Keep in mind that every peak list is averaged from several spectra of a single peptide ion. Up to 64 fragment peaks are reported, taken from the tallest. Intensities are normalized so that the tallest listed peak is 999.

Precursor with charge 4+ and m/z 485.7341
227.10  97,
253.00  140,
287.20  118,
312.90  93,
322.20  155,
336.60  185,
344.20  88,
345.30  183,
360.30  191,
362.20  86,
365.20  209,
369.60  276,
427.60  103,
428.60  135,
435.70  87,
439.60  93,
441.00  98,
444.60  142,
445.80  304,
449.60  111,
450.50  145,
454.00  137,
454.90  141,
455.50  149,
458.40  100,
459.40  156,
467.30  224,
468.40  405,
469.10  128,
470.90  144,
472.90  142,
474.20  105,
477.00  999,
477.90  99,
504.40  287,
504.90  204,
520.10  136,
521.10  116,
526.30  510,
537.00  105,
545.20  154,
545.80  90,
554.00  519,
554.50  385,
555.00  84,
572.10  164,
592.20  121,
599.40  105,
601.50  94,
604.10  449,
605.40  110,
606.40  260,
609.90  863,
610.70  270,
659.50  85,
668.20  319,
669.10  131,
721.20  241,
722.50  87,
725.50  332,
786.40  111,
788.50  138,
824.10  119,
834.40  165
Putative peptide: INHPSYSHAVLDDEQSK
How sure: very strong, 99%
Mods: none
Elemental formula: C83H126N24O30
Monoisotopic mass: 1938.9072 Da
Matched intensity: 35%
Bonds covered: 8 of 16
Protein's organism: Schizosaccharomyces pombe
Ions assigned: y3 362.20 | b3 365.20 | b12³⁺ 445.80 | y8²⁺ 467.30 | b9²⁺ 504.40 | y14³⁺ 526.30 | b10²⁺ 554.00 | y5 606.40 | y16³⁺ 609.90 | b12²⁺ 668.20 | y6 721.20 | b13²⁺ 725.50 | y14²⁺ 788.50 | y7 834.40

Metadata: Source species: Schizosaccharomyces pombe. The data were collected using CID fragmentation. Fragment tolerance: 0.5 m/z.